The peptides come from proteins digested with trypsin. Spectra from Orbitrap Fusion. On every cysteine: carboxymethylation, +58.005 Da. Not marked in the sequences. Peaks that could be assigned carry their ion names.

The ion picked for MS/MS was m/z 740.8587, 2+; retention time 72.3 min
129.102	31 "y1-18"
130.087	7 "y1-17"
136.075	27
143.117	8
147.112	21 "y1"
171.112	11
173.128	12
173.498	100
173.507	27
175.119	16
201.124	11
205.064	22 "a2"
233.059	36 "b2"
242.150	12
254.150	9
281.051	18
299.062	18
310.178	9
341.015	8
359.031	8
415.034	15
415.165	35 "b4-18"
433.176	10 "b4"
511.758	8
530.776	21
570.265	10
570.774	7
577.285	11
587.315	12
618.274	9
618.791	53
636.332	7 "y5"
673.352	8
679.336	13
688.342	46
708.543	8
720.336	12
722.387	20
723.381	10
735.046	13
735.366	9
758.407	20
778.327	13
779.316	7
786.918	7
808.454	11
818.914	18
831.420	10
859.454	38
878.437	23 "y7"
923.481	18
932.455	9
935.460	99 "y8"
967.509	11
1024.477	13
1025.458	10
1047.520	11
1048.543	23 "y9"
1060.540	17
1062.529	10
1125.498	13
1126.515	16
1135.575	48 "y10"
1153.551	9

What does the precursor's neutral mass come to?
1479.703 Da, i.e. (m/z − 1.00728) × 2.

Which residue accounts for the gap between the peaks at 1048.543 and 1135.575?
Here the gap is 87.032, a match for serine (S) with its residue mass of 87.032.

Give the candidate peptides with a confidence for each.
ACISIGNQNFEVK (prob. 0.99)